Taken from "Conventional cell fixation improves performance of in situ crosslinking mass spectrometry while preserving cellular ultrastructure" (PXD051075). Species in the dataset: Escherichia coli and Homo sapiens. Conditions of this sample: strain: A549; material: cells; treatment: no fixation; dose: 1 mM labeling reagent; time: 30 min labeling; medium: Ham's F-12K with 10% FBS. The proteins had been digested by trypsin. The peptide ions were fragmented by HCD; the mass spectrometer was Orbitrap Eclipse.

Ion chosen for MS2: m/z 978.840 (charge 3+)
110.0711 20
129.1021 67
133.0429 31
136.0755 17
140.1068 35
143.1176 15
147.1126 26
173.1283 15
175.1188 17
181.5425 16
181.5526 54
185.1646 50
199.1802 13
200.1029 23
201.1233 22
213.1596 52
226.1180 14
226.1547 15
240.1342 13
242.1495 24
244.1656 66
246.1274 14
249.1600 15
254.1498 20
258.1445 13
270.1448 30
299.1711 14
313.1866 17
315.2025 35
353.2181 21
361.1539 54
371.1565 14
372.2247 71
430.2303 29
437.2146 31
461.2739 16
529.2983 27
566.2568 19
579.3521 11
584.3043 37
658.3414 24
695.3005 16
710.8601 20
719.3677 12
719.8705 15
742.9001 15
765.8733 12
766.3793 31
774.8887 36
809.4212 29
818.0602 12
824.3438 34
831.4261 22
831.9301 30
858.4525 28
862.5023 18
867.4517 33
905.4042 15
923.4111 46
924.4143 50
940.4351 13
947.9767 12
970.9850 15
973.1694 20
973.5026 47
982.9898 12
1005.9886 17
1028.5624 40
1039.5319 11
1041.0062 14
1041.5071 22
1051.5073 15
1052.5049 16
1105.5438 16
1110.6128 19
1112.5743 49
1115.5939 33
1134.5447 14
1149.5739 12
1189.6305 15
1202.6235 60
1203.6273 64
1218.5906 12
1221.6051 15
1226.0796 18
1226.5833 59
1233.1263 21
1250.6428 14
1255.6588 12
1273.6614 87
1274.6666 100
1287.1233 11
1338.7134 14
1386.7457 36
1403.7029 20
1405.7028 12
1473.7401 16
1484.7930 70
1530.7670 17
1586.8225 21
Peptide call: KNH(cam)EEEVKGLQAQIASSGLTVEVDAPK [weak]; alternatively KNHE(cam)EEVKGLQAQIASSGLTVEVDAPK [very weak]; alternatively KNHEE(cam)EVKGLQAQIASSGLTVEVDAPK [very weak]; alternatively K(cam)NHEEEVKGLQAQIASSGLTVEVDAPK [very weak]
These differ only in where the modification sits.
What each peak is under the best match: y1 at 147.1126, y2 at 244.1656, y3 at 315.2025, y4 at 430.2303, y5 at 529.2983, y6 at 658.3414, y8 at 858.4525, y10 at 1028.5624, y11 at 1115.5939, y12 at 1202.6235, y13 at 1273.6614, y14 at 1386.7457, y26^2+ at 1403.7029, b4 at 566.2568, b5 at 695.3005, b6 at 824.3438, b7 at 923.4111, b8 at 1051.5073, b10 at 1221.6051, b12^2+ at 710.8601, b13^2+ at 774.8887, b14^2+ at 831.4261, b22^2+ at 1203.6273, y1-18 at 129.1021, y2-18 at 226.1547, y13-18 at 1255.6588, b2-17 at 226.1180, b7-18 at 905.4042, b13-18 at 1530.7670, b13-18^2+ at 765.8733, b13-17^2+ at 766.3793, b18-18^2+ at 973.5026, prec-17^3+ at 973.1694, internal SGL-18 at 240.1342, internal SGL at 258.1445, internal GLQ at 299.1711, internal LQA at 313.1866, Imm-H at 110.0711, b14^2+ isotope at 831.9301, b7 isotope at 924.4143, b8 isotope at 1052.5049, y13 isotope at 1274.6666